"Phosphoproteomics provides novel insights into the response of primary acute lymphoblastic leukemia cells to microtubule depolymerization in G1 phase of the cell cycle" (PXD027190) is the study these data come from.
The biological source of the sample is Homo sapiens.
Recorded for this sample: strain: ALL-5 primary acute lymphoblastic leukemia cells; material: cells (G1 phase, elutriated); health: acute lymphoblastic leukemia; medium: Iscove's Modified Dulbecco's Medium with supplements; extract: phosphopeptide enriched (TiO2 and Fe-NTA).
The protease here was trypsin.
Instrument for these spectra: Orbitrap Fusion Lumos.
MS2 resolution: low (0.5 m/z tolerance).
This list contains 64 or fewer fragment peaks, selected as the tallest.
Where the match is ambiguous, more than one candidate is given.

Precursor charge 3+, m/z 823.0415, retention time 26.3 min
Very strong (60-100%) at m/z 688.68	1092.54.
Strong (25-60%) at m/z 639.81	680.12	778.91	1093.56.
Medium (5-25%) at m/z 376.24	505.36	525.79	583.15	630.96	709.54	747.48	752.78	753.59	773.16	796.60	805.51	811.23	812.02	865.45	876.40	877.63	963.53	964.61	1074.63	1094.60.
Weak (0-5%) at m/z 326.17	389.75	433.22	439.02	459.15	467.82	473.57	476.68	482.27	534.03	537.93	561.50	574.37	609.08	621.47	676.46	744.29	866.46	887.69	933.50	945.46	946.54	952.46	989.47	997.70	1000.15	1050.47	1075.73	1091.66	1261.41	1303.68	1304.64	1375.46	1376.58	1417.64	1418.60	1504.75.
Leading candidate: (tmt)-IAFDAESEPNNS(ph)SGSM(ox)EK(tmt) (possible) / (tmt)-IAFDAESEPNNSS(ph)GSM(ox)EK(tmt) (unlikely) / (tmt)-IAFDAESEPNNSSGS(ph)M(ox)EK(tmt) (unlikely)
The fragments leave the site open.
Source protein: Engulfment and cell motility protein 1 (ELMO1, Q92556) | Species: Homo sapiens
Fragment matches under the best match: y10(2+) (688.68); b8 (1092.54); y9(2+) (639.81); b8 13C (1093.56); y9-H2O(2+) (630.96); b7 (963.53); b6 (876.40); y11(2+) (752.78); y12(2+) or y5 (796.60); y1 (376.24); b8-H2O (1074.63); b11(2+) (709.54); y7(2+) (525.79); y6-H2O (865.45); b5 (747.48); b7 13C (964.61); y2 (505.36); b4 (676.46); b10 (1303.68); y7-H3PO4(2+) (476.68); b17-H3PO4(2+) (997.70); y7 (1050.47); b11 (1417.64); y8-H3PO4(2+) (534.03); y10 (1375.46); y7-H3PO4 (952.46); b10 13C (1304.64); b11 13C (1418.60); b8-H2O 13C (1075.73); y6-H2O 13C (866.46)